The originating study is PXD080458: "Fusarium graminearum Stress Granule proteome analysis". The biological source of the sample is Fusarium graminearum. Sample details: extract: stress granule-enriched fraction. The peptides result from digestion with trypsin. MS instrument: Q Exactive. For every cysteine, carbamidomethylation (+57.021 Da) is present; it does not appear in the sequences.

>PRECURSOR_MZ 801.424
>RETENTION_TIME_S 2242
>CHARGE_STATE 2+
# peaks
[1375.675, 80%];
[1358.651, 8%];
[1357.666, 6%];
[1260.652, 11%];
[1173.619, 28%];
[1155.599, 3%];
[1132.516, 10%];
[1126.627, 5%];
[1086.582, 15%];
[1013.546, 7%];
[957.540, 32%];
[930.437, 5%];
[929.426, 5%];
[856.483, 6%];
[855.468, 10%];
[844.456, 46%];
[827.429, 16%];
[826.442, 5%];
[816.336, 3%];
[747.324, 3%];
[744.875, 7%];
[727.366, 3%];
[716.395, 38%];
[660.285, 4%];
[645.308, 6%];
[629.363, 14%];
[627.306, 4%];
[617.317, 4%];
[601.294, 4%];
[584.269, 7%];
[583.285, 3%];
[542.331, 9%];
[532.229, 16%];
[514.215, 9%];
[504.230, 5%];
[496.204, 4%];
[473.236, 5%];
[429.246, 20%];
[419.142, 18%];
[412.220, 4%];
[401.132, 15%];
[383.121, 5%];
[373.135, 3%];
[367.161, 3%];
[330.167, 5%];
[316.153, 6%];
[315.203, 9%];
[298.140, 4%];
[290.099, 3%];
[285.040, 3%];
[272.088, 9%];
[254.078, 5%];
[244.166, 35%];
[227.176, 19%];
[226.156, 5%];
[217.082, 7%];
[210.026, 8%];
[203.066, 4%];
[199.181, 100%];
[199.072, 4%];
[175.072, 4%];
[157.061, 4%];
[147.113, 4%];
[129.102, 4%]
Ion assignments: 147.113: y1 +K | 244.166: y2 +P | 315.203: y3 +A | 429.246: y4 +N | 542.331: y5 +I | 629.363: y6 +S | 716.395: y7 +S | 844.456: y8 +Q | 957.540: y9 +I | 1086.582: y10 +E | 1260.652: y12 +SS | 1375.675: y13 +N(deam) | 227.176: b2 +LI | 645.308: b6 | 129.102: y1-18 | 226.156: y2-18 | 412.220: y4-17 | 826.442: y8-18 | 827.429: y8-17 | 1357.666: y13-18 | 1358.651: y13-17 | 627.306: b6-18 | 1155.599: b11-18 | 199.181: a2 | 617.317: a6 | 157.061: internal SS-18 | 175.072: internal SS | 199.072: internal SE-18 | 203.066: internal N(deam)S | 217.082: internal SE | 272.088: internal N(deam)SS-18 | 290.099: internal N(deam)SS | 298.140: internal IN(deam)S-18 | 316.153: internal IN(deam)S | 330.167: internal SEI | 419.142: internal N(deam)SSE
Candidates:
#1 LIN(deam)SSEIQSSINAPK (99%)
Molecular formula: C68H116N18O26 | Calculated mass: 1600.8308 Da | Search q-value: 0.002 | Measured neutral mass: 1600.833 Da